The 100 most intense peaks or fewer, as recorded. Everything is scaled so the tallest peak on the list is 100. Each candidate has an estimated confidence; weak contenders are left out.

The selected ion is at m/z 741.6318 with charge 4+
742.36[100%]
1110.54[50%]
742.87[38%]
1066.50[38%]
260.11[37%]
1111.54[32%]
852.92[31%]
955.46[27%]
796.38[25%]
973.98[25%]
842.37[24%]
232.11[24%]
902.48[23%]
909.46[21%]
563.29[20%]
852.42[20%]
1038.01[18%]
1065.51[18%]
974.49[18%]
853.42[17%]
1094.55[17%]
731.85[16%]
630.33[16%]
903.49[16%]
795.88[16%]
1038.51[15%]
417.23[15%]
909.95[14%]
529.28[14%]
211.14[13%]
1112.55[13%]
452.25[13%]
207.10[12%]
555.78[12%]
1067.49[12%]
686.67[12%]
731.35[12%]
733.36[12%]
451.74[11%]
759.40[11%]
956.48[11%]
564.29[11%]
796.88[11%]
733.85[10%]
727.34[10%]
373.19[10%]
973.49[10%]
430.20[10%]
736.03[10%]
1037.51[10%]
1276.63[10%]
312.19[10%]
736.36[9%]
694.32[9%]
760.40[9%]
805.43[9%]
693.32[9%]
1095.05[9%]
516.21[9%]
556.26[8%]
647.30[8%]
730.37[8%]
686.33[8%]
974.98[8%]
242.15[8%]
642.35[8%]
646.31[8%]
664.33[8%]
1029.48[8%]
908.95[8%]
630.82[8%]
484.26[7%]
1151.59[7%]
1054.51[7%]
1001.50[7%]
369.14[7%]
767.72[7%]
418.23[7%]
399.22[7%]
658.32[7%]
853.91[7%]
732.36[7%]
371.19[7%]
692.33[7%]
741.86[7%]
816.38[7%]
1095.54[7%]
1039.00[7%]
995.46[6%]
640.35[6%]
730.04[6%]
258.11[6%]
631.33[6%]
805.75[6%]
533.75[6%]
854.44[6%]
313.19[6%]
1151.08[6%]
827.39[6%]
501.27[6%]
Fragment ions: internal LQE 371.19; y8++ 451.74; y8++ iso1 452.25; y5 563.29; y5 iso1 564.29; y12++ 630.33; b6-H2O 646.31; b6-NH3 647.30; b6 664.33; y14++ 731.35; y14++ iso1 731.85; b7-H2O 759.40; b7-H2O iso1 760.40; y15++ 795.88; y15++ iso1 796.38; y15++ iso2 796.88; y7 805.43; y16++ 852.42; y16++ iso1 852.92; y16++ iso2 853.42; y8 902.48; y8 iso1 903.49; y17++ 908.95; y18++ 973.49; y19++ 1037.51; y19++ iso1 1038.01; y19++ iso2 1038.51
Candidates:
* QSTSFLLLQEILESDGKGDPNKPSGFR, 0.99
Modifications: none; Molecular formula: C130H207N35O44; Mass error: -1.9 ppm; Bond coverage: 11 of 26; Neutral mass: 2962.498 Da; Order not fixed by the main ion series: Q1-L6, S14-D15, G16-D19, N21-K22, P23-R27

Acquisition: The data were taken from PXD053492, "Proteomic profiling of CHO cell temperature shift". The sample was sourced from Cricetulus griseus. Sample conditions: strain: CHO-K1 (monoclonal antibody producing); material: cells; medium: SFM-II; treatment: 37 °C (no shift). enzyme=trypsin. The spectra come from Orbitrap Eclipse, and fragmentation was by HCD.